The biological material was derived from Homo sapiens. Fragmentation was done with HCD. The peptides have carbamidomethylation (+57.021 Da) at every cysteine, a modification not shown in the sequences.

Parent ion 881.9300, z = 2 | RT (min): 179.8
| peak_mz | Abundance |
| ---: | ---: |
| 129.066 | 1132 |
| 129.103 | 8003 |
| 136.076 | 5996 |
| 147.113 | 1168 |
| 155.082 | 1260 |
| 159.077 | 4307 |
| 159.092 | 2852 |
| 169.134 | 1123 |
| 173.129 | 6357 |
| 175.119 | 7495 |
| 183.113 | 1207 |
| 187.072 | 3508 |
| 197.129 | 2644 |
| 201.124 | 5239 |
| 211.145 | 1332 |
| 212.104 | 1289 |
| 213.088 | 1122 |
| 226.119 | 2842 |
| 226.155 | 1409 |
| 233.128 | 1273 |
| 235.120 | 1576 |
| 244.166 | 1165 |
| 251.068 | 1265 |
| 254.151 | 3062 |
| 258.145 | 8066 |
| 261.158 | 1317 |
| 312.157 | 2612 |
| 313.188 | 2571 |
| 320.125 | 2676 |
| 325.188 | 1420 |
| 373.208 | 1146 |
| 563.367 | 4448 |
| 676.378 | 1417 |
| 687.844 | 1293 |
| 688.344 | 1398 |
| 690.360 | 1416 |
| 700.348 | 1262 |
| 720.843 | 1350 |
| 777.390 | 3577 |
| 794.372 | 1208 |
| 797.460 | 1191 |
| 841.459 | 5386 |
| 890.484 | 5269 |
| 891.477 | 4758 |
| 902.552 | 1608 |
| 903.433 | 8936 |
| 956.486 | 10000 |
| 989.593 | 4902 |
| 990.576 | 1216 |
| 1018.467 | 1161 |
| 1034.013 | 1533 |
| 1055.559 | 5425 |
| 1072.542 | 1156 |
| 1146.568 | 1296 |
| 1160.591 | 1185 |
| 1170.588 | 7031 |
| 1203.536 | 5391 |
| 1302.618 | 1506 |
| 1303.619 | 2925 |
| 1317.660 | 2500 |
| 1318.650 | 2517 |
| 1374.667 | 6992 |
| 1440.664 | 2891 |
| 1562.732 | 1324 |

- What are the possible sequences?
  SLGMGFDVDYDFLKR (99%)

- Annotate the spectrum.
  136.076 → Y immonium
173.129 → a2
175.119 → y1
183.113 → b2-H2O
201.124 → b2
258.145 → b3
261.158 → internal FL
320.125 → internal GFD
563.367 → y4
687.844 → y11 2+
688.344 → y11 2+ 13C
841.459 → y6
956.486 → y7
1055.559 → y8
1170.588 → y9
1317.660 → y10
1374.667 → y11
1562.732 → y13

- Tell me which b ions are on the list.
  b2 and b3.

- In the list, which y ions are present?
  y1, y4, y6, y7, y8, y9, y10, y11 and y13.